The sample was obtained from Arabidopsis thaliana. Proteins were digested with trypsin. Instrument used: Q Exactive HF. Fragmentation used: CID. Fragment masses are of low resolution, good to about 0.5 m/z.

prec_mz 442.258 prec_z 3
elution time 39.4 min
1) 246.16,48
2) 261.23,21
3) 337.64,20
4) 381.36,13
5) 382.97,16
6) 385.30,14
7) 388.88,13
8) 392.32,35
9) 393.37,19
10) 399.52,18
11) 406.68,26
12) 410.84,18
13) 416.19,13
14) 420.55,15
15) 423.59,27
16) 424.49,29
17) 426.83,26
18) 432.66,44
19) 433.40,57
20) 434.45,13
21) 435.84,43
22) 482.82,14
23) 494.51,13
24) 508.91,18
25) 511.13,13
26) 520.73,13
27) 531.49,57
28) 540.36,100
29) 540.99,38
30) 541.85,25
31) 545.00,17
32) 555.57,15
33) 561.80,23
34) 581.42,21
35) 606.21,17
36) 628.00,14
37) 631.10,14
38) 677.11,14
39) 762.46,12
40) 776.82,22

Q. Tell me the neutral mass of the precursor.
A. (m/z − 1.00728) × 3 = 1323.752 Da.

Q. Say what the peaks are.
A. {"246.16": "y(2)", "606.21": "y(6)", "677.11": "y(7)", "388.88": "y(8) 2+", "410.84": "b(8) 2+", "482.82": "b(10) 2+", "540.36": "b(11) 2+"}

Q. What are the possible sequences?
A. GKHIIVATGSDVK (0.99)

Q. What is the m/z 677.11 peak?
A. The m/z 677.11 peak is y(7), meaning the last 7 residues (ATGSDVK), charge 1+.